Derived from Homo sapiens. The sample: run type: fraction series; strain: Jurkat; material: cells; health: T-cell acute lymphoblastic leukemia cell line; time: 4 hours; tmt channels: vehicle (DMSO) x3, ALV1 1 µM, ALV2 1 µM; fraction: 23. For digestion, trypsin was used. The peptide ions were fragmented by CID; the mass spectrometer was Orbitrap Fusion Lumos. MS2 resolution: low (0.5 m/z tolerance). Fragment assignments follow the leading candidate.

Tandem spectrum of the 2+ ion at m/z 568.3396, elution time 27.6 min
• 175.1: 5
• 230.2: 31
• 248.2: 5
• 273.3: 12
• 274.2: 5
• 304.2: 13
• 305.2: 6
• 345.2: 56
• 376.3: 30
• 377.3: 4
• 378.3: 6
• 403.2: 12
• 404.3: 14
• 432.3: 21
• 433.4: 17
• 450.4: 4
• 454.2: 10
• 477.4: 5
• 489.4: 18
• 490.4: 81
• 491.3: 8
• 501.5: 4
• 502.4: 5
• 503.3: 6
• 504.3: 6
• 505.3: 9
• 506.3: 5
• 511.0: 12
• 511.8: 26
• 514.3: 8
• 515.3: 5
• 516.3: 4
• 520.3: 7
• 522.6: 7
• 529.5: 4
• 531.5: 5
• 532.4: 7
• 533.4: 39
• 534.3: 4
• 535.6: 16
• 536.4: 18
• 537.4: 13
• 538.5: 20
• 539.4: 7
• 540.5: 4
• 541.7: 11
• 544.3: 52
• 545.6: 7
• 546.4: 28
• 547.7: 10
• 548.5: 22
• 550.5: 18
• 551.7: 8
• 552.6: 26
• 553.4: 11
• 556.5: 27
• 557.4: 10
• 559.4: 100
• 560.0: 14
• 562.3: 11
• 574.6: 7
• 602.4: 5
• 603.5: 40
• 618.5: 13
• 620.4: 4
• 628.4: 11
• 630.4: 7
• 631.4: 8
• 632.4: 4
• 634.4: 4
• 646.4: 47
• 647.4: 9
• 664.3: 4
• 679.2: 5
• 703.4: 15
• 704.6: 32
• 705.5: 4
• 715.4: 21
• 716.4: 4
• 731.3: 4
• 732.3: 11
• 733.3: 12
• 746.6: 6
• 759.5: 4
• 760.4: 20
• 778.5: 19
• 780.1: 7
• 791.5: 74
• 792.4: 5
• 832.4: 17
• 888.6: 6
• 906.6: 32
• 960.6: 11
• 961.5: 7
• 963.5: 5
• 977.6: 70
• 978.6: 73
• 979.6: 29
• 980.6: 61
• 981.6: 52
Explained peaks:
b1: 345.2
y1: 376.3
y1 M+1: 377.3
a2: 404.3
b2: 432.3
y2: 433.4
y3: 490.4
y3 M+1: 491.3
a3: 505.3
b3: 533.4
b3 M+1: 534.3
precursor-H2O++: 559.4
y4: 603.5
b4-H2O: 628.4
b4: 646.4
b4 M+1: 647.4
b5: 703.4
y5: 704.6
y5 M+1: 705.5
b6: 760.4
y6: 791.5
y6 M+1: 792.4
Plausible peptides:
1. (+229.16)-DSTLGGK(+229.16) - 99%
PTMs: a TMT 6/10/11-plex tag on the N-terminus and a TMT 6/10/11-plex tag on K7
Precursor error: -0.3 ppm
Matched intensity: 37%
Bond coverage: 6 of 6
From protein: Sterol-4-alpha-carboxylate 3-dehydrogenase, decarboxylating (NSDHL, Q15738)
Protein's organism: Homo sapiens
Order not shown by the fragments: none